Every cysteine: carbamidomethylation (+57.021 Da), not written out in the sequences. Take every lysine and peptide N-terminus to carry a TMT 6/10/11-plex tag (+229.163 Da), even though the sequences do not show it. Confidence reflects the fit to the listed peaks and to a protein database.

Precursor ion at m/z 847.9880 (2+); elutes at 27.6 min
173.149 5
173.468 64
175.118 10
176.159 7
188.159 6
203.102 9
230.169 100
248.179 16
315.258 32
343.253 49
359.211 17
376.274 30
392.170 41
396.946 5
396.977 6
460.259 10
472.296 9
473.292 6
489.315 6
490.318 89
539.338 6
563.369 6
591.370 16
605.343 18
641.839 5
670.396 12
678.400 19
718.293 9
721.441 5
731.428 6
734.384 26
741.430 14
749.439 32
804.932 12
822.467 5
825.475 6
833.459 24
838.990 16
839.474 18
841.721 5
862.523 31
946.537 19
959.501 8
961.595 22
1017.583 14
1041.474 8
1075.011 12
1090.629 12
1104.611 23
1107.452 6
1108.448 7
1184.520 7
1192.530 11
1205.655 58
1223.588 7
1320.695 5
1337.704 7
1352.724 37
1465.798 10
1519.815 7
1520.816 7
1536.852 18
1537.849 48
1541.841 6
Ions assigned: 376.274 [y1], 605.343 [y3], 734.384 [y4], 833.459 [y5], 946.537 [y6], 1017.583 [y7], 1104.611 [y8], 1352.724 [y10], 343.253 [b1], 490.318 [b2], 591.370 [b3], 678.400 [b4], 749.439 [b5], 862.523 [b6], 961.595 [b7], 1090.629 [b8], 1205.655 [b9], 473.292 [y2-NH3], 731.428 [b5-H2O], 315.258 [a1], 563.369 [a3], 721.441 [a5], 838.990 [parent-H2O(2+)], 839.474 [parent-NH3(2+)], 230.169 [tag ion]
Top candidate: IFTSALVEDNK 0.99
PTMs: only the fixed ones | Monoisotopic mass: 1693.9656 Da | Precursor error: -2.5 ppm | Share of listed intensity explained: 61% | Source protein: Uncharacterized protein (CTHT_0028730, G0S7T3) | Residues: 205-215 | Taxon: Chaetomium thermophilum | Stretches of unproven order: none

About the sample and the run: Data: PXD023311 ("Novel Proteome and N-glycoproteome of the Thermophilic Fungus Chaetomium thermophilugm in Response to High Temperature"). Sample origin: Thermochaetoides thermophila. The sample: strain: CGMCC 3.17990; material: mycelium; medium: CCM medium; time: 3 days growth; temperature: 30, 50 and 55 °C mixed in one TMT set; fraction: 5. The digest was prepared with trypsin. MS2 spectra: HCD, acquired on Q Exactive Plus.